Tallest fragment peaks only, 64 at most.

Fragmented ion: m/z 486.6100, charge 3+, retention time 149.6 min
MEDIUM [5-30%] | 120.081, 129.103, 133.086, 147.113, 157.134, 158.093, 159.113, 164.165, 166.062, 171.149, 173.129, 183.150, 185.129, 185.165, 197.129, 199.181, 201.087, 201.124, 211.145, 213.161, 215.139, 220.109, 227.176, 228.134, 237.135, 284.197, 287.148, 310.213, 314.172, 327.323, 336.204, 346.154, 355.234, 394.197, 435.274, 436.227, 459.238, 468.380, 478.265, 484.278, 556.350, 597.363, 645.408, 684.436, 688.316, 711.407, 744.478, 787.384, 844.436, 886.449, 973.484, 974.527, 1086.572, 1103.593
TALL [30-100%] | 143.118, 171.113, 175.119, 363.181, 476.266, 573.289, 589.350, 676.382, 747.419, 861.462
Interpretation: AVLAELNASLLGMR
Estimated probability: 99%
Modified residues: none | Formula: C63H112N18O19S | Calculated monoisotopic mass: 1456.8072 Da | Share of listed intensity explained: 64% | Bond coverage: 11 of 13 | Measured neutral mass: 1456.808 Da
Peaks accounted for: 143.118 is a2 | 157.134 is internal LA-CO | 158.093 is y1-NH3 | 171.113 is b2 | 173.129 is internal SL-CO | 175.119 is y1 | 185.129 is internal LA | 185.165 is internal VL-CO | 199.181 is internal LL-CO | 201.087 is internal AE | 201.124 is internal SL | 213.161 is internal VL | 227.176 is internal LL | 228.134 is internal LN | 284.197 is b3 | 314.172 is internal LAE | 346.154 is y3-NH3 | 355.234 is b4 | 363.181 is y3 | 459.238 is y4-NH3 | 476.266 is y4 | 484.278 is b5 | 589.350 is y5 | 597.363 is b6 | 676.382 is y6 | 711.407 is b7 | 747.419 is y7 | 844.436 is y8-NH3 | 861.462 is y8 | 1086.572 is y10-NH3 | 1103.593 is y10

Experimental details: The biological source of the sample is Homo sapiens. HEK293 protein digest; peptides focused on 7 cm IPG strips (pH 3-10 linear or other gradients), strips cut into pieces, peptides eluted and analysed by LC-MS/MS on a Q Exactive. Sample conditions: run type: fraction series; strain: HEK293; material: cells; dose: 250 µg peptide; fraction: 05. Proteins were proteolysed with trypsin. Fragment ions were generated by HCD.